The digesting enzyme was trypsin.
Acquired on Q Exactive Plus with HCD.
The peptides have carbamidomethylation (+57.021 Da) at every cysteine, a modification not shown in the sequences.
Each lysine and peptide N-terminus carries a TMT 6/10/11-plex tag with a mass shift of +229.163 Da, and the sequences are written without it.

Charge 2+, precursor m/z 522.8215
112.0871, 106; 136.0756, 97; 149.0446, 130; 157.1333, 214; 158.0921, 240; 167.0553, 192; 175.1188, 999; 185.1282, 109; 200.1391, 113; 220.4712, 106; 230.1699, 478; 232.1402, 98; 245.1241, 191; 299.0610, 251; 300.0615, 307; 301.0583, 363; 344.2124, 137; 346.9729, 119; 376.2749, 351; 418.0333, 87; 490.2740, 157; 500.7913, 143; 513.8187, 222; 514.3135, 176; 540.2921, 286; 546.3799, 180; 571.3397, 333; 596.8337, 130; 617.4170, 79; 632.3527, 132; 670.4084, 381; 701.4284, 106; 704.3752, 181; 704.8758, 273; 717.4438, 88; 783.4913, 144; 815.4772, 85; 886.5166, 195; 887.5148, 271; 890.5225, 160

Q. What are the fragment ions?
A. [(175.1188, "y1 +R"), (701.4284, "y7"), (344.2124, "b1 +N"), (571.3397, "b4 +AGV"), (670.4084, "b5 +V"), (783.4913, "b6 +L"), (158.0921, "y1-NH3"), (245.1241, "y2-NH3"), (513.8187, "prec-H2O^2+"), (112.0871, "imm. R-NH3"), (230.1699, "cleaved tag")]

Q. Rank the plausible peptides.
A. NAGVVLSR
Confidence: 99%
Also possible: none close

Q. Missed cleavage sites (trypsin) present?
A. No.

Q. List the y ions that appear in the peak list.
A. y1 and y7.

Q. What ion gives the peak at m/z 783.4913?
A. Peak at m/z 783.4913, assigned b6: the first 6 residues (NAGVVL), charge 1+.

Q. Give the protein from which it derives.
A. Phosphoenolpyruvate synthase (DQK91_21265, A0A6P1ZC08), residues 307 to 314 (other genes whose proteins hold it: 1).